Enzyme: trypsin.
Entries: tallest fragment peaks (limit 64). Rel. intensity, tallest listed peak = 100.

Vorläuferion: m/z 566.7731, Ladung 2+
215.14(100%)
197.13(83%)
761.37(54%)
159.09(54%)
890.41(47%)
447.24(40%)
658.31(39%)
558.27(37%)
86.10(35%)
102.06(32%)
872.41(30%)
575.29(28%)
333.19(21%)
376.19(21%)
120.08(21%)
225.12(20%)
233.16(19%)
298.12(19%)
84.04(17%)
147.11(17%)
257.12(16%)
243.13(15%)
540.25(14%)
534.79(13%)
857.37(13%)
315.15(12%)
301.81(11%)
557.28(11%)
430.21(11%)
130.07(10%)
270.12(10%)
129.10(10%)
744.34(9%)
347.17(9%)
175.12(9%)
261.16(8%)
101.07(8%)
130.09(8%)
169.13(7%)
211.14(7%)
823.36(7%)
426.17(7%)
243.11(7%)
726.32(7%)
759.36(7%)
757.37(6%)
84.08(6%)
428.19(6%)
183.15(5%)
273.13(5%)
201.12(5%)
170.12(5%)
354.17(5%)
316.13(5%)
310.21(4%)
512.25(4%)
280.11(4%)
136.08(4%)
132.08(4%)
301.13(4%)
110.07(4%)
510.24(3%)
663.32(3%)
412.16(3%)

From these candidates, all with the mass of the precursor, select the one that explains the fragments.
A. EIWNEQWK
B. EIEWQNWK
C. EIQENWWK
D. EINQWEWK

B fits best.

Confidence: 0.99
Fragment matches: 84.04 -> imm. E-H2O | 84.08 -> imm. K-NH3 | 86.10 -> imm. L/I | 101.07 -> imm. Q | 102.06 -> a1 | 129.10 -> y1-H2O | 130.09 -> y1-NH3 | 147.11 -> y1 | 159.09 -> imm. W | 215.14 -> a2 | 225.12 -> b2-H2O | 243.11 -> internal QN | 243.13 -> b2 | 273.13 -> internal NW-CO | 298.12 -> internal EW-H2O | 301.13 -> internal NW | 315.15 -> internal WQ | 316.13 -> internal EW | 333.19 -> y2 | 354.17 -> b3-H2O | 430.21 -> y3-NH3 | 447.24 -> y3 | 540.25 -> b4-H2O | 557.28 -> y4-H2O | 575.29 -> y4 | 744.34 -> y5-NH3 | 761.37 -> y5 | 872.41 -> y6-H2O | 890.41 -> y6